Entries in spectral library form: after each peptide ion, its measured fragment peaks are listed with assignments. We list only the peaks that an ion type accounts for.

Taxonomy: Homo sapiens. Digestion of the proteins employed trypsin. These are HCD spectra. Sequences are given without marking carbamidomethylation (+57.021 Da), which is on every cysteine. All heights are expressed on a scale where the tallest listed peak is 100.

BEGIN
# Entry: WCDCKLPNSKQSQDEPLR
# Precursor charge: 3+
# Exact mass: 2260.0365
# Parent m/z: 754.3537
peak_mz | Int. | annotation
159.092 | 100 | imm. W
175.119 | 37 | y1
276.065 | 16 | internal CD
319.123 | 19 | a2
347.118 | 35 | b2
385.256 | 32 | y3
427.231 | 9 | internal PNSK
462.144 | 6 | b3
477.738 | 7 | y8-H2O^2+
514.299 | 48 | y4
629.325 | 15 | y5
645.295 | 8 | b10^2+
692.324 | 24 | y17^3+
699.853 | 92 | y12^2+
709.322 | 16 | b11^2+
748.350 | 16 | precursor-H2O^3+
748.680 | 95 | precursor-NH3^3+
750.272 | 5 | b5
756.393 | 23 | y13^2+
844.417 | 70 | y7
845.342 | 5 | b6-H2O
846.328 | 18 | b6-NH3
863.354 | 27 | b6
900.462 | 29 | y15^2+
957.973 | 55 | y16^2+
972.476 | 49 | y8
1037.979 | 16 | y17^2+
1038.487 | 31 | y17^2+ M+1
1398.688 | 9 | y12
1399.696 | 15 | y12 M+1
END
Estimated probability: 0.99

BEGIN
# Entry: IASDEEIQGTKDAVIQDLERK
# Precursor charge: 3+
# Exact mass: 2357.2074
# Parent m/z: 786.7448
peak_mz | Int. | annotation
129.102 | 33 | y1-H2O
157.134 | 75 | a2
159.076 | 12 | internal AS
185.128 | 81 | b2
303.214 | 11 | y2
374.120 | 12 | internal DEE
461.153 | 20 | internal SDEE
545.341 | 24 | y4
645.266 | 11 | b6
660.371 | 26 | y5
736.910 | 22 | y13^2+
737.413 | 22 | y13^2+ M+1
788.425 | 63 | y6
792.424 | 33 | y14-NH3^2+
800.936 | 23 | y14^2+
857.478 | 36 | y15^2+
901.514 | 46 | y7
922.003 | 19 | y16^2+
978.016 | 12 | y17-NH3^2+
986.521 | 26 | y17^2+
1000.585 | 16 | y8
1044.034 | 22 | y18^2+
1087.551 | 100 | y19^2+
1123.071 | 61 | y20^2+
1186.640 | 24 | y10
1472.808 | 13 | y13
END
Estimated probability: 0.99